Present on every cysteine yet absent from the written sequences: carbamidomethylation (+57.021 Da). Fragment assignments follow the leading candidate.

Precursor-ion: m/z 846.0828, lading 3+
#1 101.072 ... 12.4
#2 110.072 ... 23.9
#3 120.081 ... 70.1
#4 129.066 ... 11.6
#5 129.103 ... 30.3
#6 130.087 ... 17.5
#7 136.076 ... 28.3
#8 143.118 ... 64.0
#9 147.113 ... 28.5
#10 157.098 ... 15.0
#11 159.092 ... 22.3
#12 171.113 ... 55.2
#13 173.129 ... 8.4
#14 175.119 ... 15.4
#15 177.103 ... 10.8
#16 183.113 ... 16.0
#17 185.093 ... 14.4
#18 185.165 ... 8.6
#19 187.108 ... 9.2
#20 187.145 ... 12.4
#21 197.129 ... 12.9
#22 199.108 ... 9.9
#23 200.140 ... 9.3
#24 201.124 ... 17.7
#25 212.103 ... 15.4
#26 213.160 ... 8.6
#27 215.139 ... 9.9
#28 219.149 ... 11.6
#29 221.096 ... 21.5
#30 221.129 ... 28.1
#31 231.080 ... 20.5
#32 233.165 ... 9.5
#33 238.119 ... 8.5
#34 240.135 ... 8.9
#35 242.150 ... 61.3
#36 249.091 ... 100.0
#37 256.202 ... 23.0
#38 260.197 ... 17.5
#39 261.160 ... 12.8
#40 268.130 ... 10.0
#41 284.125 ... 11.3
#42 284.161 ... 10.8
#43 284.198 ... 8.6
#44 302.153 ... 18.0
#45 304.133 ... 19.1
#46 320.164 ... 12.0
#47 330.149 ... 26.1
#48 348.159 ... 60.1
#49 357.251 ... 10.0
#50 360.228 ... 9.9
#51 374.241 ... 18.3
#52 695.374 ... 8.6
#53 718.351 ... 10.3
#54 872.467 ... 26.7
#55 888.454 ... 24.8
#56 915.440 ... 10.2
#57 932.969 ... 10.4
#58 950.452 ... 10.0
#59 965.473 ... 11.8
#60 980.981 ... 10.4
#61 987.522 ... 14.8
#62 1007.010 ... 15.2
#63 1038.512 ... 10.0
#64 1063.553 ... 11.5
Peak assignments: 147.113 y1 | 260.197 y2 | 374.241 y3 | 872.467 y7 | 915.440 y15^2+ | 1038.512 y17^2+ | 249.091 b2 | 348.159 b3 | 129.103 y1-18 | 130.087 y1-17 | 185.093 b2-64 | 231.080 b2-18 | 284.161 b3-64 | 330.149 b3-18 | 221.096 a2 | 320.164 a3 | 173.129 internal TV-28 | 183.113 internal TV-18 | 185.165 internal VL-28 | 201.124 internal TV | 212.103 internal PN | 213.160 internal VL | 233.165 internal LF-28 | 261.160 internal LF | 360.228 internal VLF | 110.072 imm(H) | 120.081 imm(F) | 136.076 imm(Y) | 159.092 imm(W)
Possible peptides:
1. M(+15.99)TVLFVYNGPHM(+15.99)LEPNTWNLK (probable)
Chemical formula: C116H174N28O32S2; Calculated mass: 2535.2290 Da; Intensity explained: 53%; Backbone bonds with an ion: 8 of 20; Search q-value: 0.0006; Observed mass: 2535.227 Da; Order not shown by the fragments: M1-T2, F5-V6, Y7-E14, P15-W18

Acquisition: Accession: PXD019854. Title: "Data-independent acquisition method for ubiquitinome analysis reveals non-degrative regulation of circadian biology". The sample derives from Homo sapiens. Recorded for this sample: strain: U2OS; material: cells; treatment: MG132 (proteasome inhibitor); dose: 10 µM; time: 4 h; medium: DMEM with 10% fetal bovine serum; extract: diGly (K-ε-GG) antibody enrichment; fraction: pool P1. Protein digestion was performed with trypsin. Spectra were acquired by HCD fragmentation; the instrument was Q Exactive.